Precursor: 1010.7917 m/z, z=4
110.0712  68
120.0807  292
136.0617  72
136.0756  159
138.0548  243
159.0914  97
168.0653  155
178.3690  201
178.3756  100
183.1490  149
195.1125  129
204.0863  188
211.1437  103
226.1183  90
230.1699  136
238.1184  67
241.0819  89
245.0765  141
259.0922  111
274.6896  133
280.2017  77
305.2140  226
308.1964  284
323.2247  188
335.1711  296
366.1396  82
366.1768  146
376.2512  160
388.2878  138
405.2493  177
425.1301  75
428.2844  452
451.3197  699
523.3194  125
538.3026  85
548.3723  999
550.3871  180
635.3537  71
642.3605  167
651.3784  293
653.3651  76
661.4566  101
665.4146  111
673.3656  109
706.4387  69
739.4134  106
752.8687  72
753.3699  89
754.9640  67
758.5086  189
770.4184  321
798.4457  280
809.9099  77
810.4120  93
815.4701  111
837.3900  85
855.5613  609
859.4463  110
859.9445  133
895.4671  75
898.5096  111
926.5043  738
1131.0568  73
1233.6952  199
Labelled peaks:
120.08	F immonium
183.15	internal-PL-CO
195.11	internal-PP
211.14	internal-PL
226.12	internal-QP
274.69	y2++
305.21	cleaved tag
308.20	internal-PPL
376.25	b1+
405.25	internal-PPLP
428.28	y5++
451.32	y1+
523.32	b2+
548.37	y2+
651.38	b3+
653.37	internal-PPPLFT
661.46	y3+
758.51	y4+
798.45	b4+
855.56	y5+
898.51	a5+
926.50	b5+
1233.70	b8+
Top candidate: [TMTpro]-AFQFQPPLPPGT[Phospho]PPPLPQGT[Phospho]PPPLFTPPLPK[TMTpro] [fair, 70%]; [TMTpro]-AFQFQPPLPPGTPPPLPQGT[Phospho]PPPLFT[Phospho]PPLPK[TMTpro] [speculative, 10%]; [TMTpro]-AFQFQPPLPPGT[Phospho]PPPLPQGTPPPLFT[Phospho]PPLPK[TMTpro] [speculative, 10%]
Protein match: Zinc finger CCHC domain-containing protein 8 (Zcchc8, Q9CYA6); Organism: Mus musculus

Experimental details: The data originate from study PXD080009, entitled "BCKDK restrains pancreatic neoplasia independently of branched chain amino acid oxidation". The biological material was derived from Mus musculus. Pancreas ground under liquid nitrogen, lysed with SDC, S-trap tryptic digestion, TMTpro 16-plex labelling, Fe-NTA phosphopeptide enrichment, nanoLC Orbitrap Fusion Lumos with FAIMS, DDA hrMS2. The sample: material: pancreas tissue; extract: phosphopeptide enrichment (Fe-NTA). Proteins were digested with trypsin. Fragmentation: HCD; instrument: Orbitrap Fusion Lumos.